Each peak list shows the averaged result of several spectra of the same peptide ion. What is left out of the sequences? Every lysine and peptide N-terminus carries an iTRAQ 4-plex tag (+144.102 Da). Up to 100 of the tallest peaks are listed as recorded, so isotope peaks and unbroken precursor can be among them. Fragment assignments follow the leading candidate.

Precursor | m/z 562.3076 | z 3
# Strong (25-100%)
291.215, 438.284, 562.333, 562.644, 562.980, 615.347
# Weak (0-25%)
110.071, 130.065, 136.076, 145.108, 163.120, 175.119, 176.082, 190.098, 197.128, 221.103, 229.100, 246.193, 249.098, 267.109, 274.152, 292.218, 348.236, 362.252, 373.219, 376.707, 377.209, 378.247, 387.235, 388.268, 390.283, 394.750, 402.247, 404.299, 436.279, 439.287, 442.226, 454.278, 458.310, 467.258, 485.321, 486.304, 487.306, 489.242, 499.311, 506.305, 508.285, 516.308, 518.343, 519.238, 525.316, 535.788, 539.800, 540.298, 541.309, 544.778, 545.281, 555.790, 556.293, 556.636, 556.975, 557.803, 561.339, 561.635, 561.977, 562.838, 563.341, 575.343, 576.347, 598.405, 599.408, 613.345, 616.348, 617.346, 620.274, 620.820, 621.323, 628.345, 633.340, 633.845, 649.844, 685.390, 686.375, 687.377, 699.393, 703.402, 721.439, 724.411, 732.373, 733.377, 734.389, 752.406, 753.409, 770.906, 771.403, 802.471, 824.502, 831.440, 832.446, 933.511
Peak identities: 291.215 is y1 +K, 438.284 is y2 +F, 575.343 is y3 +H, 703.402 is y4 +Q, 802.471 is y5 +V, 933.511 is y6 +M, 467.258 is y6++, 535.788 is y7++ +H, 649.844 is y9++ +VE, 274.152 is b1 +E, 387.235 is b2 +I, 486.304 is b3 +V, 615.347 is b4 +E, 752.406 is b5 +H, 376.707 is b5++, 442.226 is b6++ +M, 555.790 is b8++ +VQ, 685.390 is y4-H2O, 686.375 is y4-NH3, 458.310 is a3, 724.411 is a5, 556.636 is p-NH3+++, 249.098 is internal EH-H2O, 267.109 is internal EH, 110.071 is imm(H), 145.108 is whole tag, 292.218 is y1 M+1, 377.209 is b5++ M+1, 439.287 is y2 M+1, 487.306 is b3 M+1, 556.293 is b8++ M+1, 556.975 is p-NH3+++ M+1, 576.347 is y3 M+1, 616.348 is b4 M+1, 617.346 is b4 M+2, 687.377 is y4-NH3 M+1, 753.409 is b5 M+1
First choice: EIVEHMVQHFK [0.99]
Modifications: only the fixed ones; Chemical formula: C71[13C]6H121N19[15N]2O19S; Explained intensity: 39%; Cleavages seen: 10 of 10; Stretches of unproven order: none

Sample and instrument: Sample from Plasmodium falciparum. Fragment ions were generated by HCD.